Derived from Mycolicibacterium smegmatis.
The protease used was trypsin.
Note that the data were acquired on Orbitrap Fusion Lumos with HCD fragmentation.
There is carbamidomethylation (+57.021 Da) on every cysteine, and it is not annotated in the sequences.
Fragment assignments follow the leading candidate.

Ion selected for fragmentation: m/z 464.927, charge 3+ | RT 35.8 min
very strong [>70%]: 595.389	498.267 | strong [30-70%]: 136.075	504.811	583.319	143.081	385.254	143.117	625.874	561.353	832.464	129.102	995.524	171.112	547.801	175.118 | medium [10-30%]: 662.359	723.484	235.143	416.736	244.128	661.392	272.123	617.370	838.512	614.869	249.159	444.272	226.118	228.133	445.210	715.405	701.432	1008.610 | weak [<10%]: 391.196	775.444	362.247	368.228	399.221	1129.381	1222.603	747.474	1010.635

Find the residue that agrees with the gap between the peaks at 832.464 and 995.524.
Here the gap is 163.060, a match for tyrosine (Y) with its residue mass of 163.063.

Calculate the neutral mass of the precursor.
A neutral mass of 1391.759 Da follows from (m/z − 1.00728) × 3.

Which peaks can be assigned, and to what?
175.118 [y1 +R] | 662.359 [y5] | 775.444 [y6 +I] | 832.464 [y7 +G] | 416.736 [y7++] | 995.524 [y8 +Y] | 498.267 [y8++] | 547.801 [y9++ +V] | 583.319 [y10++ +A] | 228.133 [b3 +GAV] | 391.196 [int DKF] | 136.075 [imm Y]

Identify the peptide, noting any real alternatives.
GAVAVYGIDKFPR
Certainty: near certain, 99%

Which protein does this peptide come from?
2,3,4,5-tetrahydropyridine-2,6-dicarboxylate N-succinyltransferase (dapD, A0R2G5), residues 135 to 147.

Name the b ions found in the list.
b3.